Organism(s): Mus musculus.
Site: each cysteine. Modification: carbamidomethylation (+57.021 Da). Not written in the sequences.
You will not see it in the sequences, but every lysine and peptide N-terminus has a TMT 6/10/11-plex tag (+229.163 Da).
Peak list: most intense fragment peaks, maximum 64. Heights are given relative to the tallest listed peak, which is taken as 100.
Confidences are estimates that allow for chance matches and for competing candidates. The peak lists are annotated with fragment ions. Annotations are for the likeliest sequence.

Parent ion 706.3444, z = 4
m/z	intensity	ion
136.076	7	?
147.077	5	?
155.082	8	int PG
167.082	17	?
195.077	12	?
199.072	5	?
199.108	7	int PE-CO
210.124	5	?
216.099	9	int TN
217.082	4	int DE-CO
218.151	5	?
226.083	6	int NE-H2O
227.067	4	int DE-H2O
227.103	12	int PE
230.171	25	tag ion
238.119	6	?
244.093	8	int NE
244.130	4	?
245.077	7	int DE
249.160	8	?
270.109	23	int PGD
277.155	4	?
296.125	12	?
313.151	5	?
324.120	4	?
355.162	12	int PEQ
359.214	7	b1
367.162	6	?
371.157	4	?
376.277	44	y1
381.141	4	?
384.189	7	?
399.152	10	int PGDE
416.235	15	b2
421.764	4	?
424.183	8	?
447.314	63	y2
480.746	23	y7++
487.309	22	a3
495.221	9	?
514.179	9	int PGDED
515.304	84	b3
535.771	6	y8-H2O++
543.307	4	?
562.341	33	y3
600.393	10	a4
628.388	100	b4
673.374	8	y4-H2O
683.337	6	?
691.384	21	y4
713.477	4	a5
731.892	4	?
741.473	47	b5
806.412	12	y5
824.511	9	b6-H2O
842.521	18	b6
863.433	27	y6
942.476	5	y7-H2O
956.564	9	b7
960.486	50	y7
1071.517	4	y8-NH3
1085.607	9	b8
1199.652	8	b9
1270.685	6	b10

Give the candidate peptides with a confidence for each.
EGVILTNENAAS(ph)PEQPGDEDAK, probability 99%

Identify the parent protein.
RNA cytosine C(5)-methyltransferase NSUN2 (Nsun2, Q1HFZ0), residues 712 to 733.